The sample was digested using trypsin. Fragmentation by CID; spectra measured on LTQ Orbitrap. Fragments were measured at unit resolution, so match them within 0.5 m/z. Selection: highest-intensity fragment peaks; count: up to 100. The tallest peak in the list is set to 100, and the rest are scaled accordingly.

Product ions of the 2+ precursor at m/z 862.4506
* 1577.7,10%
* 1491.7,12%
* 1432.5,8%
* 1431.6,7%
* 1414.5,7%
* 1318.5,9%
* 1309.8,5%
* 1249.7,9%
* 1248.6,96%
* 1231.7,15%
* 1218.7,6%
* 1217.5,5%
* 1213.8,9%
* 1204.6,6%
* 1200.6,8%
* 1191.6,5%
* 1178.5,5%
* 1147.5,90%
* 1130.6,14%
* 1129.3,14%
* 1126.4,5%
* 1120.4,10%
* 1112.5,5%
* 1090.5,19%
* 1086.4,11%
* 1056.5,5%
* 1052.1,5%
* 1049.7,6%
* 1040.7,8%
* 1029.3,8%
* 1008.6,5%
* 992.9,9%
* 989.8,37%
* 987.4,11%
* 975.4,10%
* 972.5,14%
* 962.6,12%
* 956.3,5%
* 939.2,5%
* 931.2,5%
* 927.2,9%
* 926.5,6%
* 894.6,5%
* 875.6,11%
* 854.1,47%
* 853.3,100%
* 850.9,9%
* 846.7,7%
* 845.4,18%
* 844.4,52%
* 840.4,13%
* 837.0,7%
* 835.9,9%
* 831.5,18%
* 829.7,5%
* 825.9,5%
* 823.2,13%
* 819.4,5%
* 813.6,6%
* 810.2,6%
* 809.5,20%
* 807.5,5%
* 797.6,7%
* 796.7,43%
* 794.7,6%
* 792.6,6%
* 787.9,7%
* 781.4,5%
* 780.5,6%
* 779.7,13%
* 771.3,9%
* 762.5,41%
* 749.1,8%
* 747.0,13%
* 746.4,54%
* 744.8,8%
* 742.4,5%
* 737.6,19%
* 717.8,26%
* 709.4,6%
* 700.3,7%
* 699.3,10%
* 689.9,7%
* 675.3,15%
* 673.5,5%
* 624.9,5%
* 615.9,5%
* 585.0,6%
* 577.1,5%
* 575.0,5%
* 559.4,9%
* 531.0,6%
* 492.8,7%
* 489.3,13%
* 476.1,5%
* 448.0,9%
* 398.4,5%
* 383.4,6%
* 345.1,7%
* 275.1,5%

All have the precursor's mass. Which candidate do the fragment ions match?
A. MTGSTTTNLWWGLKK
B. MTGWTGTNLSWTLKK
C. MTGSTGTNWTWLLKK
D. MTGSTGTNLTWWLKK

Best fit: B

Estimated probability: 0.99
Ions assigned: 275.1 = y2; 448.0 = a4; 476.1 = b4; 489.3 = y4; 577.1 = b5; 624.9 = y11^2; 675.3 = y5; 717.8 = y12^2; 746.4 = y13^2; 762.5 = y6; 796.7 = y14^2; 853.3 = p-18^2; 875.6 = y7; 962.6 = b9; 972.5 = y8-17; 989.8 = y8; 1090.5 = y9; 1130.6 = y10-17; 1147.5 = y10; 1217.5 = b11-18; 1231.7 = y11-17; 1248.6 = y11; 1249.7 = y11 13C; 1318.5 = b12-18; 1431.6 = b13-18; 1432.5 = b13-17; 1491.7 = y13; 1577.7 = b14